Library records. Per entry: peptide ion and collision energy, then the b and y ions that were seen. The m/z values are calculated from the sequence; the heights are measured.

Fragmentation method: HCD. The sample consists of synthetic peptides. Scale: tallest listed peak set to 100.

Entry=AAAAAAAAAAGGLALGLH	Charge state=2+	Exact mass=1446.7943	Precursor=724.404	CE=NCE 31
#m/z;abundance;label
143.081;10;b2
156.077;100;y1
214.119;47;b3
269.161;9;y2
285.156;64;b4
326.182;30;y3
356.193;81;b5
427.230;91;b6
439.266;22;y4
498.267;67;b7
510.303;21;y5
569.304;49;b8
623.388;6;y6
640.341;27;b9
680.409;16;y7
711.378;6;b10
737.430;52;y8
808.468;47;y9
879.505;52;y10
950.542;49;y11
1021.579;39;y12
1092.616;29;y13
1163.653;11;y14
//

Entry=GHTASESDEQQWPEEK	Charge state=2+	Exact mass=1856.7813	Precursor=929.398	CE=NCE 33
#m/z;abundance;label
147.113;4;y1
195.088;85;b2
276.155;20;y2
296.135;35;b3
367.172;9;b4
405.198;5;y3
454.204;4;b5
502.251;100;y4
583.247;5;b6
670.279;6;b7
688.330;23;y5
746.315;1;y12^2+
785.306;7;b8
816.389;5;y6
914.349;5;b9
944.447;3;y7
1042.407;8;b10
1073.490;5;y8
1170.466;14;b11
1188.517;4;y9
1275.549;9;y10
1356.545;13;b12
1404.591;3;y11
1491.623;8;y12
1562.661;10;y13
1663.708;11;y14
//

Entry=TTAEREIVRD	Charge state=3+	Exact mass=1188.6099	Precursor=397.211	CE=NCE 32
#m/z;abundance;label
134.045;20;y1
203.103;5;b2
290.146;5;y2
389.214;6;y3
394.225;11;y6^2+
458.746;12;y7^2+
494.265;100;y8^2+
502.298;4;y4
544.788;67;y9^2+
//

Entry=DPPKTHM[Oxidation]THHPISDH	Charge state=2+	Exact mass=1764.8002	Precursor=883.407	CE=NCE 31
#m/z;abundance;label
156.077;9;y1
213.087;2;b2
271.104;3;y2
358.136;8;y3
568.273;26;y5
705.331;5;y6
728.841;1;y12^2+
748.359;20;b13^2+
777.368;8;y13^2+
805.873;2;b14^2+
825.894;100;y14^2+
842.390;5;y7
943.438;2;y8
1198.542;3;b10
1227.532;2;y10
1456.675;2;y12
//

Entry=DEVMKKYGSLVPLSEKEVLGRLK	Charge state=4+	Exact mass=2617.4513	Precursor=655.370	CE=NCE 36
#m/z;abundance;label
147.113;13;y1
245.077;84;b2
260.197;4;y2
343.240;2;y6^2+
344.145;27;b3
407.761;2;y7^2+
416.298;2;y3
456.945;18;y12^3+
471.808;9;y8^2+
473.319;24;y4
475.186;3;b4
536.330;2;y9^2+
576.292;2;b10^2+
579.846;20;y10^2+
586.404;29;y5
625.826;4;b11^2+
636.388;14;y11^2+
645.336;2;b17^3+
672.733;3;y18^3+
684.914;100;y12^2+
715.432;5;y19^3+
730.895;2;b13^2+
731.376;4;b6
734.448;8;y13^2+
759.112;4;y20^3+
774.411;2;b14^2+
790.990;1;y14^2+
792.135;4;y21^3+
814.515;25;y7
834.506;2;y15^2+
863.017;4;y16^2+
894.439;2;b7
942.609;7;y8
944.549;5;y17^2+
951.460;1;b8
1008.596;3;y18^2+
1038.492;2;b9
1071.652;2;y9
1072.644;2;y19^2+
1151.577;3;b10
1158.684;7;y10
1250.645;3;b11
1271.768;1;y11
1368.821;3;y12
//

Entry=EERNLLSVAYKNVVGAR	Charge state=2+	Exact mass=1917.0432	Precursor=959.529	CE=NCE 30
#m/z;abundance;label
175.119;21;y1
303.178;5;y3
402.246;3;y4
415.194;11;b3
501.314;2;y5
529.237;5;b4
582.330;2;y11^2+
615.357;4;y6
642.321;4;b5
709.375;5;b12^2+
743.452;4;y7
752.436;2;y14^2+
755.405;5;b6
758.910;5;b13^2+
808.444;3;b14^2+
830.486;40;y15^2+
842.437;3;b7
872.473;2;b16^2+
895.008;100;y16^2+
906.516;6;y8
941.505;10;b8
977.553;12;y9
1012.542;8;b9
1076.621;6;y10
1163.653;15;y11
1175.605;5;b10
1276.737;11;y12
1303.700;3;b11
1389.821;5;y13
1503.864;8;y14
1743.939;4;b16
//

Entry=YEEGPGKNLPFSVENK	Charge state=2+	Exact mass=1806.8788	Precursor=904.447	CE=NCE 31
#m/z;abundance;label
147.113;18;y1
261.156;67;y2
293.113;47;b2
390.198;44;y3
422.156;13;b3
479.177;8;b4
489.267;20;y4
543.267;5;b10^2+
576.299;29;y5
633.251;6;b6
660.317;5;b12^2+
665.362;36;y12^2+
693.872;64;y13^2+
723.367;9;y6
758.394;52;y14^2+
761.346;12;b7
774.372;4;b14^2+
820.420;100;y7
822.915;15;y15^2+
875.389;16;b8
933.504;21;y8
988.473;67;b9
1047.547;32;y9
1175.642;11;y10
1232.595;26;b11
1319.627;12;b12
1329.716;16;y12
1386.738;14;y13
1418.695;12;b13
1515.780;6;y14
1547.738;12;b14
//

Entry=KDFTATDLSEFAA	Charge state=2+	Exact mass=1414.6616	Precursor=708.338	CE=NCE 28
#m/z;abundance;label
161.092;36;y2
244.129;1;b2
308.160;14;y3
391.198;3;b3
437.203;1;y4
446.724;4;b8^2+
490.240;7;b9^2+
492.245;5;b4
524.235;2;y5
554.761;11;b10^2+
563.282;9;b5
628.296;7;b11^2+
663.814;6;b12^2+
664.330;10;b6
779.357;14;b7
892.441;21;b8
979.473;17;b9
1108.516;100;b10
1255.584;21;b11
//

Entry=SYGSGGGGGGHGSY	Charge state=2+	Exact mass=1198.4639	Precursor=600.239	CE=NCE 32
#m/z;abundance;label
182.081;16;y1
251.103;53;b2
269.113;3;y2
308.124;28;b3
346.143;2;y8^2+
374.654;2;y9^2+
395.156;4;b4
403.165;3;y10^2+
437.676;3;b11^2+
446.681;2;y11^2+
452.178;2;b5
463.194;13;y4
466.186;19;b12^2+
475.192;4;y12^2+
520.215;5;y5
556.723;5;y13^2+
577.237;6;y6
634.258;12;y7
691.279;16;y8
748.301;27;y9
805.322;50;y10
874.344;4;b11
892.354;27;y11
931.365;18;b12
949.376;100;y12
//

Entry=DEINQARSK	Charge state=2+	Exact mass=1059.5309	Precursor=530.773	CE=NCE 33
#m/z;abundance;label
147.113;13;y1
234.145;7;y2
245.077;73;b2
352.196;10;y6^2+
358.161;8;b3
390.246;6;y3
408.738;28;y7^2+
461.283;26;y4
473.259;11;y8^2+
589.342;25;y5
703.385;100;y6
816.469;32;y7
827.401;9;b7
//